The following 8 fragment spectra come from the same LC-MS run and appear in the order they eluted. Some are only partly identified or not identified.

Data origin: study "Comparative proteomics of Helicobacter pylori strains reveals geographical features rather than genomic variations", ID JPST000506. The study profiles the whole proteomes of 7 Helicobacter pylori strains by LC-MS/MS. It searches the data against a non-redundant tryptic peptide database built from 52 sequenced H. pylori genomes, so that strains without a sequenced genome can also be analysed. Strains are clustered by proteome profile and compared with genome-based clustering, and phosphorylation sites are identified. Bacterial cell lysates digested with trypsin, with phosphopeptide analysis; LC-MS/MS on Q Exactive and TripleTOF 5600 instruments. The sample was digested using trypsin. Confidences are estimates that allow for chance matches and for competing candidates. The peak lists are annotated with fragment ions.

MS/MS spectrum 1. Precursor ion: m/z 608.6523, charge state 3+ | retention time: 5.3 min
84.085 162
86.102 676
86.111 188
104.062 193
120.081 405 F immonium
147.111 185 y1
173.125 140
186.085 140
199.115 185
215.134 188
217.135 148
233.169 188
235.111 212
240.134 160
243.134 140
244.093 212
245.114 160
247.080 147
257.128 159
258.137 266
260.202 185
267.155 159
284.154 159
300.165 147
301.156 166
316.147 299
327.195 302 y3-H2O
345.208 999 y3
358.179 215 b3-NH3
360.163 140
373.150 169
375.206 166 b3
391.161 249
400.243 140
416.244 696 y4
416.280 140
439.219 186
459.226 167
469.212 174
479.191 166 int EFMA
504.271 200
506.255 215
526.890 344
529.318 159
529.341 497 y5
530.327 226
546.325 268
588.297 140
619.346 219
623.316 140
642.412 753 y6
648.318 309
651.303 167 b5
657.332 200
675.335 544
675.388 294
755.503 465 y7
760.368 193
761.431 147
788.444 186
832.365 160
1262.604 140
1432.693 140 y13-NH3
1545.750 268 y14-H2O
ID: FLNEFMASELLLAPTK, firm
Chemical formula: C85H134N18O24S | Bond coverage: 8 of 15 | Neutral mass: 1822.935 Da | Residues whose order the peaks leave open: F1-N3, E4-F5, M6-E9, P14-T15

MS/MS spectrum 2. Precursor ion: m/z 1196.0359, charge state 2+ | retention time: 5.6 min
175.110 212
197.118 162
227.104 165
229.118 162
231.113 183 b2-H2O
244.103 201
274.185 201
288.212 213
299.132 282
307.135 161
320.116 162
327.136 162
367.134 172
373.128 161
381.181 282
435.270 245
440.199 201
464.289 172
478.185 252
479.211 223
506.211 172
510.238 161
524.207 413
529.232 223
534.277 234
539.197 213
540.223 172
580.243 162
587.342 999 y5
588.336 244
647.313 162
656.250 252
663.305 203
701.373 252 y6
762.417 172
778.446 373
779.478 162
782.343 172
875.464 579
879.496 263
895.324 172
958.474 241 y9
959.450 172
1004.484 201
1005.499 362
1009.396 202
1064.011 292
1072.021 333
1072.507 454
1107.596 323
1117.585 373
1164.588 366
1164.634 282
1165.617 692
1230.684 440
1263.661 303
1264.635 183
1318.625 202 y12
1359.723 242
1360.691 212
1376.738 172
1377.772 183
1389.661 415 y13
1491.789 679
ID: TFWTDGFFAC(+57.02)SIGEANPETIK, good
Chemical formula: C109H155N25O34S | Bond coverage: 5 of 20 | Neutral mass: 2390.057 Da | Residues whose order the peaks leave open: T1-F8, C10-I12, G13-A15, P17-K21

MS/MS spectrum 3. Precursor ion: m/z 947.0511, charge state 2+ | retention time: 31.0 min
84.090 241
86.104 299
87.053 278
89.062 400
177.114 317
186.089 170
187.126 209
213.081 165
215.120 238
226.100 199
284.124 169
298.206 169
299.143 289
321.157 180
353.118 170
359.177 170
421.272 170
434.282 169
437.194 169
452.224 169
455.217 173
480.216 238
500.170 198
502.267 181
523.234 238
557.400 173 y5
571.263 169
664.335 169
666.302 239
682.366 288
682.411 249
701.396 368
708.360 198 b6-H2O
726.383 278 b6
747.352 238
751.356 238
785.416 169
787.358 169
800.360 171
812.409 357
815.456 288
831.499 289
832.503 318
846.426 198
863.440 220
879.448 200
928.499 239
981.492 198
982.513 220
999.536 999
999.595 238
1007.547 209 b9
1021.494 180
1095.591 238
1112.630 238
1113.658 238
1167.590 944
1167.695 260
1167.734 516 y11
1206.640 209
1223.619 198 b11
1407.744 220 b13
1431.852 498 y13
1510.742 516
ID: KYGIYTPIASELALLLK, good
Chemical formula: C91H149N19O24 | Bond coverage: 6 of 16 | Protein match: Glycerol-3-phosphate dehydrogenase [NAD(P)+] (gpsA, O25614) | Neutral mass: 1892.088 Da | Residues whose order the peaks leave open: K1-I4, Y5-T6, P7-A9, S10-E11, L14-K17

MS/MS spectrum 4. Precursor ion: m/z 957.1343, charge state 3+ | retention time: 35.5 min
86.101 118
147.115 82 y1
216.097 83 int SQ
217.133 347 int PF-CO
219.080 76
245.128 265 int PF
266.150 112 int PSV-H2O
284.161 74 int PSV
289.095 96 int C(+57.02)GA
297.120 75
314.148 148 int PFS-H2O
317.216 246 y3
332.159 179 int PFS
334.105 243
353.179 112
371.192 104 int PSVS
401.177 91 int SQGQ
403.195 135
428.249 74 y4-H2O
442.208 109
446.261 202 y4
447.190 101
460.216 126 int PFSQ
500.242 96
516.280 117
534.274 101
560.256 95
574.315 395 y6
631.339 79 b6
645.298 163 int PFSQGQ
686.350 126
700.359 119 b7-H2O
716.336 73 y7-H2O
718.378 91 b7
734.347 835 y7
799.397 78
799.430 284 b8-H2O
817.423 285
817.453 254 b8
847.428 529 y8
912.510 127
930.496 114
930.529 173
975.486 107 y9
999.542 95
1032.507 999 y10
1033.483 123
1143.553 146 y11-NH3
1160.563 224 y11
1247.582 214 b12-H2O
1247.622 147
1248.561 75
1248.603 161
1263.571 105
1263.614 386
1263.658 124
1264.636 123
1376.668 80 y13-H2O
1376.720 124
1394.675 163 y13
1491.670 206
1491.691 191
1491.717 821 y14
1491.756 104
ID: LPSVSFSVVSM(+15.99)DLPFSQGQIC(+57.02)GAEGIK, firm
Chemical formula: C126H201N31O41S2 | Bond coverage: 14 of 26 | Protein match: Thiol peroxidase (tpx, A0A0J8H4Z2) | Neutral mass: 2868.381 Da | Residues whose order the peaks leave open: L1-F6, V9-L13, F15-S16, G22-A23, G25-I26

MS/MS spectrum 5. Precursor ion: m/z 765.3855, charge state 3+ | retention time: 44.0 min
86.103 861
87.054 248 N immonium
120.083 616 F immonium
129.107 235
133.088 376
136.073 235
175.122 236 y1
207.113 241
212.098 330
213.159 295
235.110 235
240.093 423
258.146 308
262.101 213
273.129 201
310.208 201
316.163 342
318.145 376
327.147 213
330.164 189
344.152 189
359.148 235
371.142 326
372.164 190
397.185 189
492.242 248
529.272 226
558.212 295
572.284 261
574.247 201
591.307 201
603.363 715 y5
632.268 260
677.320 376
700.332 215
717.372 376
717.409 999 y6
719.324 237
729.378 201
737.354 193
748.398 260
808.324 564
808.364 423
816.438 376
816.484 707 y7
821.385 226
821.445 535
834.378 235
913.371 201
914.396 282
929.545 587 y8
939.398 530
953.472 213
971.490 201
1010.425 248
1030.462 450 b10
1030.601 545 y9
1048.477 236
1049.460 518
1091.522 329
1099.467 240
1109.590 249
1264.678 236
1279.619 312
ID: LNSAEDDSVVSFTLVNPFALR, good
Chemical formula: C102H160N26O34 | Bond coverage: 7 of 20 | Protein match: Flagellar assembly factor FliW (fliW_1, A0A7G1HQK0) | Neutral mass: 2293.135 Da | Residues whose order the peaks leave open: L1-V10, S11-F12, P17-L20

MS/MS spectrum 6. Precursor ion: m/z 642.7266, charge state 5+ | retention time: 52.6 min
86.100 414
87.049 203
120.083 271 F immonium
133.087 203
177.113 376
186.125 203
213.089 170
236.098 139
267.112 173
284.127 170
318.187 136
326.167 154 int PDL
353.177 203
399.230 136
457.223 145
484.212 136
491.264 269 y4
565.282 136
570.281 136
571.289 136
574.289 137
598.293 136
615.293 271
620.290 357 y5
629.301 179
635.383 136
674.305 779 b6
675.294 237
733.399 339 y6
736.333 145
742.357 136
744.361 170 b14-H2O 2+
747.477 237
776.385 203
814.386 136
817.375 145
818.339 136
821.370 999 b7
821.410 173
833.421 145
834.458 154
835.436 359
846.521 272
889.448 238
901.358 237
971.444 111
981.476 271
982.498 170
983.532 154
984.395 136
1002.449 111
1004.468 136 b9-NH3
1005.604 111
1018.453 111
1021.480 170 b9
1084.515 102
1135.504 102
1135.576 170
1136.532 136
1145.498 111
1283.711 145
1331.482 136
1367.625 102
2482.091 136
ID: ERVSSDFISNPSSVIIAPDLTFTLENMVK, tentative
Neutral mass: 3208.597 Da

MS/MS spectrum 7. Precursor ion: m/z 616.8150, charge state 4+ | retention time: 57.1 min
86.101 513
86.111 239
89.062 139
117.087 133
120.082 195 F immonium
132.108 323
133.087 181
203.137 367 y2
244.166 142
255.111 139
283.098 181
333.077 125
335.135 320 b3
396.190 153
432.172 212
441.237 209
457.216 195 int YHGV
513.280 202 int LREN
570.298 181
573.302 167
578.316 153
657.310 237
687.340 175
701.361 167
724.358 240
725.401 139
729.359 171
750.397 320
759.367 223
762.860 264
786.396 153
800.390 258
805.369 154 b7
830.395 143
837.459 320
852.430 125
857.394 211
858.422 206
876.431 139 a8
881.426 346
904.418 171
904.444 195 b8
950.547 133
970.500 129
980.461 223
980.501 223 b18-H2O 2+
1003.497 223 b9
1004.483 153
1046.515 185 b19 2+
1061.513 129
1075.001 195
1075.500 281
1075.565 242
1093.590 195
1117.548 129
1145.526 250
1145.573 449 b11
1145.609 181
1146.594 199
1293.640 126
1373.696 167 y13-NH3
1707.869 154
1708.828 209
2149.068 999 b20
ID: NGYLYHGVVAAFAESLRENGIAL, good
Chemical formula: C112H170N30O33 | Bond coverage: 8 of 22 | Protein match: Large ribosomal subunit protein uL18 (rplR, P56043) | Neutral mass: 2463.231 Da | Residues whose order the peaks leave open: N1-Y3, L4-G7, F12-N19, A22-L23
Probably mixed in: AAGSSLSGQAIC(+57.02)DGVLVMATHFFK, charge 4, m/z 617.55; its peaks: 750.40 [y6], 759.37 [b9], 830.40 [b10], 1093.59 [y9]

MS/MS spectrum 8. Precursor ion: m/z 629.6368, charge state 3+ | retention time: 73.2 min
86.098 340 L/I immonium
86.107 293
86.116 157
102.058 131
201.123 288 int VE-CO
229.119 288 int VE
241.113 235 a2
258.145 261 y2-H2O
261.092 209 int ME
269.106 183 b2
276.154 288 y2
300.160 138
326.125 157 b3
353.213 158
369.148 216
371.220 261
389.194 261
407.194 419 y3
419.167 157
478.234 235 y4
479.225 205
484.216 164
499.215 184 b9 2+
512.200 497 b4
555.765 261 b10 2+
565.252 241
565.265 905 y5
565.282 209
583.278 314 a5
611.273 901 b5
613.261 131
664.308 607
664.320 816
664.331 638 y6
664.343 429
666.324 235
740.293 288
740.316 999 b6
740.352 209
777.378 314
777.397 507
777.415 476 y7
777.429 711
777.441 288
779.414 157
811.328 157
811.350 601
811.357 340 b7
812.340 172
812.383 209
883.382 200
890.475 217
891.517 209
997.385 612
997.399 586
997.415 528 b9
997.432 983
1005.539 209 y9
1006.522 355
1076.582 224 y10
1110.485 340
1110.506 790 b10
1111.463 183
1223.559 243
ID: HMGWVEAADLIVSAMEK, firm
Chemical formula: C83H131N21O25S2 | Bond coverage: 14 of 16 | Protein match: Isocitrate dehydrogenase [NADP] (icd, P56063) | Neutral mass: 1885.889 Da | Residues whose order the peaks leave open: H1-M2, E16-K17